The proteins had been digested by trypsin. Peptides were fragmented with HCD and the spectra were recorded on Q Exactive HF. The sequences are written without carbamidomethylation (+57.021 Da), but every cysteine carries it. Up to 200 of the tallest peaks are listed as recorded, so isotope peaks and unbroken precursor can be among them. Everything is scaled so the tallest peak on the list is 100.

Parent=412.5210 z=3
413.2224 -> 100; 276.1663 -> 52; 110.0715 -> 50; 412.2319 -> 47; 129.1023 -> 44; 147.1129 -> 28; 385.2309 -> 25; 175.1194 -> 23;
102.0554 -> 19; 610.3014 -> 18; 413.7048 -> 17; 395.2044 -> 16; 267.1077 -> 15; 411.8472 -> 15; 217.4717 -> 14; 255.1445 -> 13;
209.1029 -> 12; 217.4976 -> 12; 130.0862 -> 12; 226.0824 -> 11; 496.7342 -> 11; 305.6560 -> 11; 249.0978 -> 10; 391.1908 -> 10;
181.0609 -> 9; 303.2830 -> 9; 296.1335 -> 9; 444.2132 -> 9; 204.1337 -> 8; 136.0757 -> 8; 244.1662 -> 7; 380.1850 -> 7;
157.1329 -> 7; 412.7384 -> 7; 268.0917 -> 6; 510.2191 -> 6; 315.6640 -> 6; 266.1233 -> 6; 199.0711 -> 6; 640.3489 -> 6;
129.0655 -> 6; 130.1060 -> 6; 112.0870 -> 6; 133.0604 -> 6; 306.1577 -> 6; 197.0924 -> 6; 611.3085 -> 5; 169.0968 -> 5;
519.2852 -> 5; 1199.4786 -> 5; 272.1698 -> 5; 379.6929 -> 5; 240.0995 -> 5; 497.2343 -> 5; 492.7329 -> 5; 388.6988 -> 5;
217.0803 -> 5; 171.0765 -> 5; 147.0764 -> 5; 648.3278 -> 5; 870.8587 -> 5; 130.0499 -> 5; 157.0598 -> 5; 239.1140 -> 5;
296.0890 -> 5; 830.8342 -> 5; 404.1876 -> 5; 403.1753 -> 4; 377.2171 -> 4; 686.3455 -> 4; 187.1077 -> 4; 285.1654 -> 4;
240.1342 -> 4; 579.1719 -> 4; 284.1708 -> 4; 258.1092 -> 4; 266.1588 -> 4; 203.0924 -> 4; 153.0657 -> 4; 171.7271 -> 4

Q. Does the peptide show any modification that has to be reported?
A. None to report.

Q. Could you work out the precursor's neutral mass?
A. 1234.541 Da, which is the difference m/z − 1.00728 multiplied by 3.

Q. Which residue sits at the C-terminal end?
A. R (arginine).

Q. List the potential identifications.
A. ENSEQEKDTR [very strong]

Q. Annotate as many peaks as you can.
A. {"102.0554": "a1", "112.0870": "immonium R-NH3", "175.1194": "y1", "226.0824": "b2-H2O", "276.1663": "y2", "315.6640": "y5-H2O^2", "379.6929": "y6-H2O^2", "380.1850": "y6-NH3^2", "388.6988": "y6^2", "391.1908": "y3", "444.2132": "y7-H2O^2", "496.7342": "y8^2", "497.2343": "y8^2 M+1", "519.2852": "y4", "648.3278": "y5"}

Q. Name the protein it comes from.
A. E3 ubiquitin-protein ligase MYCBP2 (MYCBP2, O75592), residues 3621 to 3630.

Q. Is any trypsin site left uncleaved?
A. 1 in total, after K7.

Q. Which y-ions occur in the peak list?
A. y1, y2, y3, y4, y5, y6 and y8.